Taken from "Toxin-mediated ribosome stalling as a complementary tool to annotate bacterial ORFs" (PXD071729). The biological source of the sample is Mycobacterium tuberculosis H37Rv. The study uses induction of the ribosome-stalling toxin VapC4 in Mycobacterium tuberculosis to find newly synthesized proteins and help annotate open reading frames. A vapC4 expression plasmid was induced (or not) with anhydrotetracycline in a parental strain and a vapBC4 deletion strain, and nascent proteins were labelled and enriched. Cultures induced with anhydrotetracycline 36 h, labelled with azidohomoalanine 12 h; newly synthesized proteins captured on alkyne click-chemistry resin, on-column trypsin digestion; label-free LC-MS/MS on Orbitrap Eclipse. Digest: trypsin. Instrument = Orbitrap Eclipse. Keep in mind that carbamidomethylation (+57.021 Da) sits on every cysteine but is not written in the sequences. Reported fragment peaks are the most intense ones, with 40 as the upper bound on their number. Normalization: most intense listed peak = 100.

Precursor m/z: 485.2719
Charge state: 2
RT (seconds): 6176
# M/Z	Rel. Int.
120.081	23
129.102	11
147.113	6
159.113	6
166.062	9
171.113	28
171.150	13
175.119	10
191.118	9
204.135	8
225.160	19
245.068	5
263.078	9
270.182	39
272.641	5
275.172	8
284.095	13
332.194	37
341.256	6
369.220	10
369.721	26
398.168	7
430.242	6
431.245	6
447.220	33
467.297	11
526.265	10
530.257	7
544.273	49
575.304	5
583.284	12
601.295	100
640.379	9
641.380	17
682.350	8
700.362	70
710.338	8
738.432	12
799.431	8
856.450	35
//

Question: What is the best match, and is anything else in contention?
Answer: IGVVGPN[+0.9840]GAGK
ID confidence: 0.99

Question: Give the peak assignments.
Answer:
y1 147.113
y2 204.135
y3 275.172
y4 332.194
y5 447.220
y6 544.273
y6++ 272.641
y7 601.295
y8 700.362
y9 799.431
y10 856.450
b2 171.113
b3 270.182
y1-H2O 129.102
PN[+0.9840]GAG internal 398.168

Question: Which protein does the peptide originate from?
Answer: Energy-dependent translational throttle protein EttA (ettA, P9WQK3), residues 34 to 44.